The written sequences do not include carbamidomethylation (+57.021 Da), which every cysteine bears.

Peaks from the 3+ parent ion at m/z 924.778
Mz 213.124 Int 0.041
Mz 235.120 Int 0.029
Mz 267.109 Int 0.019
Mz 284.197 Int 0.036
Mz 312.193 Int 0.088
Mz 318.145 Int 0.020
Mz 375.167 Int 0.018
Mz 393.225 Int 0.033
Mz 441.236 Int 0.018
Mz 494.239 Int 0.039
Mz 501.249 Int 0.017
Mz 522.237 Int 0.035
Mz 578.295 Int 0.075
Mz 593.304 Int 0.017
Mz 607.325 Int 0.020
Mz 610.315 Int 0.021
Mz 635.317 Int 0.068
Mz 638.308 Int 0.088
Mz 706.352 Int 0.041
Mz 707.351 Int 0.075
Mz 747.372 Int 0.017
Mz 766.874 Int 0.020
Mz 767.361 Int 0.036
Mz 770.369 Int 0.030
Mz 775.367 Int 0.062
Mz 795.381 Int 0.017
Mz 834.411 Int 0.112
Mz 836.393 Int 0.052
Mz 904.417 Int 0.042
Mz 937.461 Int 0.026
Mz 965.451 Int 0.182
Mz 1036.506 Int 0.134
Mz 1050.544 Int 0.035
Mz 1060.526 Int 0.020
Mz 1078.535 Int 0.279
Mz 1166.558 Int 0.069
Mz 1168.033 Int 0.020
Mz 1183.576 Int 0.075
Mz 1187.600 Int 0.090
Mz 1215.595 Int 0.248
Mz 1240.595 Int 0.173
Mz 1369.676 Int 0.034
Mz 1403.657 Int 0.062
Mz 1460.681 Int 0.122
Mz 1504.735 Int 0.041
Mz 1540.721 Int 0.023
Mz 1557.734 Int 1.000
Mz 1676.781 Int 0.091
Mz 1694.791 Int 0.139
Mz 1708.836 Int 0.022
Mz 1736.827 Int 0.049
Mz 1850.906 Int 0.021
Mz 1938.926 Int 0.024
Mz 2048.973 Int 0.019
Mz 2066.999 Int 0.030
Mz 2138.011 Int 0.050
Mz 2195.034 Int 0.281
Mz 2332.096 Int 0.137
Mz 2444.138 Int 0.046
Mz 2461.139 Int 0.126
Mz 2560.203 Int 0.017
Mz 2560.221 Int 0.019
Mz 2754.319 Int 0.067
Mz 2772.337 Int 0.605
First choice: (+27.99)-IAVEHGAQMIHPGYGFLSENAEFAR (prob. 0.90)
Modifications: formylation on the N-terminus
Share of listed intensity explained: 90%
Bonds covered: 19 of 24
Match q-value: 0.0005
Taxon: Sordaria macrospora
Measured neutral mass: 2771.312 Da
Labelled peaks: 393.225 y3, 593.304 y5, 707.351 y6, 836.393 y7, 1036.506 y9, 1183.576 y10, 1240.595 y11, 1403.657 y12, 1460.681 y13, 1557.734 y14, 1694.791 y15, 1938.926 y17, 2066.999 y18, 2138.011 y19, 2195.034 y20, 2332.096 y21, 1166.558 y21++, 2461.139 y22, 2560.203 y23, 213.124 b2, 312.193 b3, 441.236 b4, 578.295 b5, 635.317 b6, 706.352 b7, 834.411 b8, 965.451 b9, 1078.535 b10, 1215.595 b11, 1369.676 b13, 766.874 b14++, 795.381 b15++, 1736.827 b16, 1540.721 y14-NH3, 770.369 y14-H2O++, 1676.781 y15-H2O, 1060.526 b10-H2O, 2048.973 b19-NH3, 284.197 a3, 607.325 a6, 937.461 a9, 1050.544 a10, 1187.600 a11, 1708.836 a16, 2772.337 prec, 235.120 int. HP, 267.109 int. EH, 318.145 int. PGY, 375.167 int. PGYG, 522.237 int. PGYGF

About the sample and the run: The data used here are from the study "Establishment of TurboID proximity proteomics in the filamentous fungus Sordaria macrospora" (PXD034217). Taxon: Sordaria macrospora. Recorded for this sample: material: mycelium; medium: Sordaria Westergaard's medium with 50 nM biotin and 40 mg/L arginine; time: 4 days growth; treatment: biotin boost 10 µM, 30 min; extract: biotin affinity purification (Strep-Tactin). Proteins were proteolysed with trypsin. The mass spectrometer was Q Exactive HF. Multiply charged fragments may be listed at their singly charged m/z, since the data were charge-deconvoluted.